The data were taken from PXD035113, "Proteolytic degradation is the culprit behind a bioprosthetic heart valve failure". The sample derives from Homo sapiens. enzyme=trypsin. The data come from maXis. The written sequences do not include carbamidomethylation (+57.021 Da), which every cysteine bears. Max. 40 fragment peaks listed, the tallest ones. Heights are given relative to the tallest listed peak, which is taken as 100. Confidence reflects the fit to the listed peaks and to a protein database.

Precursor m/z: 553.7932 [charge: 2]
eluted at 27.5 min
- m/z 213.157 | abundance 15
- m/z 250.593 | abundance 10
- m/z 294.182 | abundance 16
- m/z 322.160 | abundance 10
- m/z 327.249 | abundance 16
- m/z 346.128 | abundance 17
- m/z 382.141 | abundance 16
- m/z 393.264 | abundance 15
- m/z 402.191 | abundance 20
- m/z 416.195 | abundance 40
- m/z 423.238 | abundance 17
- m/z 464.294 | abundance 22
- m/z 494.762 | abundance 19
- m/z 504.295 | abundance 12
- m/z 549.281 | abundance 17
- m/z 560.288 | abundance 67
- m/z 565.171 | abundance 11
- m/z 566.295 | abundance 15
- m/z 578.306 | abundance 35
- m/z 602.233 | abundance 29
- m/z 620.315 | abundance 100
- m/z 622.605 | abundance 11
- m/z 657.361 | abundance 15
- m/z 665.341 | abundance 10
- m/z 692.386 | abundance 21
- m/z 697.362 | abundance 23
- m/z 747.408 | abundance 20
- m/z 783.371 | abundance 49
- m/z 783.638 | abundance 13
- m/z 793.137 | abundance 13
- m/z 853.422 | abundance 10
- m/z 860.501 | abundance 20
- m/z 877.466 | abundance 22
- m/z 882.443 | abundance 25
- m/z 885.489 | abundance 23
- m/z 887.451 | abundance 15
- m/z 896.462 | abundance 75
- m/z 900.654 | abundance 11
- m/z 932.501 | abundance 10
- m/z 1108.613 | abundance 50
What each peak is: [(294.18, "y2+"), (578.31, "y4+"), (877.47, "y6+"), (416.20, "b3+"), (423.24, "y3-H2O+"), (494.76, "y7-NH3++")]
Interpretation: TQWIHFFK - 0.90
Mods: none
Monoisotopic mass: 1105.5709 Da
Share of listed intensity explained: 16%
Cleavages seen: 4 of 7
Protein: Matrix metalloproteinase-19 (MMP19, Q99542)
Species: Homo sapiens
Neutral mass: 1105.572 Da